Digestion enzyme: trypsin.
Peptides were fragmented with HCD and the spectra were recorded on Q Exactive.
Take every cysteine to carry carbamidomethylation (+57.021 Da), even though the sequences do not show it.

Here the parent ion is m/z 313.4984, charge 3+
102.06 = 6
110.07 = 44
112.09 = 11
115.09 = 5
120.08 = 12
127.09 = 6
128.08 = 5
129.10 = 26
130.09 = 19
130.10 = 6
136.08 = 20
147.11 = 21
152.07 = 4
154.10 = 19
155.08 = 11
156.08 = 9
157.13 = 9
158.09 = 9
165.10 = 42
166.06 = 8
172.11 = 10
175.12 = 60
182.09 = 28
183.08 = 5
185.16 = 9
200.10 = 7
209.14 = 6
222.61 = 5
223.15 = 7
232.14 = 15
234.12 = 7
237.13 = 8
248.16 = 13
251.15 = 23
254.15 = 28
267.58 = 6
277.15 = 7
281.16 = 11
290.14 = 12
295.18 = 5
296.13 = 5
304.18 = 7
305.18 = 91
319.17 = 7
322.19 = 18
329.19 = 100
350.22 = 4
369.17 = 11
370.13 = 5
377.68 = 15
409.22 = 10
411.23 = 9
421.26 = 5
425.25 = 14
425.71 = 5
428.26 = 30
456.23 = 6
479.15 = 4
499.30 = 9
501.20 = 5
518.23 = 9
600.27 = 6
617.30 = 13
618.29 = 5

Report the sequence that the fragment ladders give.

The precursor appears at m/z 313.4984 with charge 3+; its neutral mass is 937.473 Da.

Series: y; read from: C-terminus; start: water plus a proton (19.018):
y1 175.12: +156.10 = R
y2 290.14: +115.02 = D
y4 518.23: +228.09 = maybe M + P, or N + N; order not shown
y5 617.30: +99.07 = V
Final y -> MH+: 321.18 = an unread stretch

Start at 1.007 (a proton) and follow the b series from the N-terminus:
b(n) 322.19: +321.18 = an unread stretch
b(n) 421.26: +99.07 = V

These singly charged ions give only part of the sequence: {321.18}V{228.09}DR.

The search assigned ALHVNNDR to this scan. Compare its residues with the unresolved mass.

The gap of 321.18 is ALH, calculated 321.180.
The gap of 228.09 is NN, calculated 228.086.
Whole peptide: calculated 937.473 Da, measured 937.473.

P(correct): 0.99
Peak annotations:
* 175.12 = y1
* 290.14 = y2
* 518.23 = y4
* 617.30 = y5
* 377.68 = y6^2
* 322.19 = b3
* 421.26 = b4
* 158.09 = y1-NH3
* 501.20 = y4-NH3
* 600.27 = y5-NH3
* 369.17 = y6-NH3^2
* 425.71 = y7-NH3^2
* 304.18 = b3-H2O
* 157.13 = a2
* 350.22 = internal LHV
* 110.07 = imm(H)
* 112.09 = imm(R-NH3)